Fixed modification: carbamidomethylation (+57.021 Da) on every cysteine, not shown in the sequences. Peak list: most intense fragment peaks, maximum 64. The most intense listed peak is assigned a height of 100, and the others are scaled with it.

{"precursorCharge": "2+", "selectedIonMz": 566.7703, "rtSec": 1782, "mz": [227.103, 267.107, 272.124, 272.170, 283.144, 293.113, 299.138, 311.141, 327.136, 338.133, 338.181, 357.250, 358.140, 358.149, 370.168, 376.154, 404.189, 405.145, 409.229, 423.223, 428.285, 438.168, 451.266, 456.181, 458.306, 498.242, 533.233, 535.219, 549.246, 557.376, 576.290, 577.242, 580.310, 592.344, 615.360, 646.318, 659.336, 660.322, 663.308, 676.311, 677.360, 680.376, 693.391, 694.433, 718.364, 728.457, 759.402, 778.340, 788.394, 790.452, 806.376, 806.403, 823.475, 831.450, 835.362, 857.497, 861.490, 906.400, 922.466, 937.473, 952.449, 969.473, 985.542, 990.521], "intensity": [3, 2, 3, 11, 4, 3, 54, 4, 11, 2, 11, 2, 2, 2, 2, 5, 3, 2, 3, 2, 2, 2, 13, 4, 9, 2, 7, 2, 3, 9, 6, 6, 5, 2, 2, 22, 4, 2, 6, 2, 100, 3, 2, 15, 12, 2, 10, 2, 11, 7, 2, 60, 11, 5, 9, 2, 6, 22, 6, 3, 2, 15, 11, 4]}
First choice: YYEPELYR (confidence 0.99)
Monoisotopic mass: 1131.5237 Da; Explained intensity: 53%; Cleavages seen: 6 of 7; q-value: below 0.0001; Neutral mass: 1131.526 Da; Stretches of unproven order: Y7-R8
Fragment assignments:
- y2, 338.18
- y3, 451.27
- y4, 580.31
- y5, 677.36
- y6, 806.40
- y7, 969.47
- b2, 327.14
- b3, 456.18
- y6-H2O, 788.39
- y7-NH3, 952.45
- b3-H2O, 438.17
- b4-H2O, 535.22
- a2, 299.14
- internal EP, 227.10
- internal YE, 293.11
Apparently also in the isolation window: AAEAGGFTAPLK (2+), giving b3 272.12, y3 357.25, y4 428.29, y10 990.52

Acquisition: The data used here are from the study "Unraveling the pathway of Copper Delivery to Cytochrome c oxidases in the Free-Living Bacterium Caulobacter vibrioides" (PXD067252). Biological source: Caulobacter vibrioides NA1000. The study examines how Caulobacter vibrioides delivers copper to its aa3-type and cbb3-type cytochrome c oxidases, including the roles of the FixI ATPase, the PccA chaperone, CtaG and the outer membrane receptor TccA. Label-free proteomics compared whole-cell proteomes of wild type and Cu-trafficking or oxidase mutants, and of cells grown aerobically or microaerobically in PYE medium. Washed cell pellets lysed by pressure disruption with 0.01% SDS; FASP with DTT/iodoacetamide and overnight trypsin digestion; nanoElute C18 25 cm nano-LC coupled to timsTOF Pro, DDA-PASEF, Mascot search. Digestion of the proteins employed trypsin. Data acquired on timsTOF Pro.